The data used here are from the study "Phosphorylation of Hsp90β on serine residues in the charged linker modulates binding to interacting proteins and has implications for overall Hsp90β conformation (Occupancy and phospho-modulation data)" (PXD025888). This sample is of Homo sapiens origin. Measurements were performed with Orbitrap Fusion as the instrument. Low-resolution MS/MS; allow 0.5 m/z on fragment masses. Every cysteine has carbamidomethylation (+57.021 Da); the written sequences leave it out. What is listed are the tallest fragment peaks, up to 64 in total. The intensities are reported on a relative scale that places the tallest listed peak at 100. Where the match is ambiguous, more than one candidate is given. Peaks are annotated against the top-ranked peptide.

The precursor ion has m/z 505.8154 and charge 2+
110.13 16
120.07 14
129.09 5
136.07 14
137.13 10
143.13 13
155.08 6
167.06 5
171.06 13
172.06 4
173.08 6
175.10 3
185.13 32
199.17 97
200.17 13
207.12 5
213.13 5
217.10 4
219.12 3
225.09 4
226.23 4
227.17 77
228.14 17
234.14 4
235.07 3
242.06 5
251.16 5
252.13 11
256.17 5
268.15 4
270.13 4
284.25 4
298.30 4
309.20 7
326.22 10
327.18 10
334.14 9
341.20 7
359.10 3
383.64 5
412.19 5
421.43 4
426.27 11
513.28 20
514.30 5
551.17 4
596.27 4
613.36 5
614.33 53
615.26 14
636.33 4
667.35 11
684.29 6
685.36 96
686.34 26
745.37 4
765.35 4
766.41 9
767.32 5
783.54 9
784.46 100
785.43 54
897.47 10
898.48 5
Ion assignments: 784.46 [y8] | 199.17 [a2] | 685.36 [y7] | 227.17 [b2] | 785.43 [y8 13C] | 614.33 [y6] | 185.13 [y1] | 686.34 [y7 13C] | 513.28 [y5] | 615.26 [y6 13C] | 426.27 [y4] | 667.35 [y7-H2O] | 327.18 [y3] | 326.22 [b3] | 897.47 [y9] | 766.41 [y8-H2O] | 334.14 [y7-H2O^2+] | 684.29 [b7] | 167.06 [y1-H2O] | 256.17 [y2] | 898.48 [y9 13C] | 514.30 [y5 13C] | 596.27 [y6-H2O] | 298.30 [a3]
Candidate: LLVATSVAAR(+10.01)
Confidence: confident, 99%
Competing matches: none
Modifications: a heavy SILAC label on R10
Monoisotopic mass: 1009.6159 Da
Cleavages seen: 9 of 9
Organism: Homo sapiens
Order not fixed by the main ion series: none